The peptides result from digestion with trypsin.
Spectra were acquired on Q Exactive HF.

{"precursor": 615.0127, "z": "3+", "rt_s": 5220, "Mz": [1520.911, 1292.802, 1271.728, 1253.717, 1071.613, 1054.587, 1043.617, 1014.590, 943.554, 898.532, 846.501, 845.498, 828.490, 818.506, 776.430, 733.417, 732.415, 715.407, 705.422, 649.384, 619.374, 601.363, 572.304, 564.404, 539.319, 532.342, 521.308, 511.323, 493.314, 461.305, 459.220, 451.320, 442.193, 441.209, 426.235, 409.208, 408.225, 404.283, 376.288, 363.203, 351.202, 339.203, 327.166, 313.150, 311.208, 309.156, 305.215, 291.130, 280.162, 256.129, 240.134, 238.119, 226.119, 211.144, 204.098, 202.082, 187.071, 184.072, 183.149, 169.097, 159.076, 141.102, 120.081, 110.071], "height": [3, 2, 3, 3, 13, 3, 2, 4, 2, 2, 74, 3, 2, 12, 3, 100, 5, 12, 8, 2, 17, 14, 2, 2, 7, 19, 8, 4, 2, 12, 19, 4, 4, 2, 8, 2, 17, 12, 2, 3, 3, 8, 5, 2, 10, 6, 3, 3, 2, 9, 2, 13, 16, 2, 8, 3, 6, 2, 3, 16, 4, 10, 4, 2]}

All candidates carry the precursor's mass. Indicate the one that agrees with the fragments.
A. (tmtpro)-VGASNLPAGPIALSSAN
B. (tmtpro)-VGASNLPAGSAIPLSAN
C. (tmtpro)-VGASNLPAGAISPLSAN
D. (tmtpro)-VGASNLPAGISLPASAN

The peptide is (tmtpro)-VGASNLPAGISLPASAN (D).

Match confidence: near certain
Annotation:
204.098,y2+
291.130,y3+
459.220,y5+
572.304,y6+
404.283,b1+
461.305,b2+
532.342,b3+
619.374,b4+
733.417,b5+
846.501,b6+
943.554,b7+
1014.590,b8+
1071.613,b9+
1271.728,b11+
187.071,y2-NH3+
441.209,y5-H2O+
442.193,y5-NH3+
601.363,b4-H2O+
715.407,b5-H2O+
828.490,b6-H2O+
1054.587,b9-NH3+
1253.717,b11-H2O+
376.288,a1+
705.422,a5+
818.506,a6+
1043.617,a9+
141.102,int(PA-CO)
159.076,int(AS)
169.097,int(PA)
183.149,int(LP-CO)
184.072,int(SN-H2O)
202.082,int(SN)
211.144,int(LP)
226.119,int(PAG)
238.119,int(PAS-H2O)
256.129,int(PAS)
327.166,int(PASA)
339.203,int(LPAG)
426.235,int(PAGIS)
539.319,int(PAGISL)
305.215,cleaved tag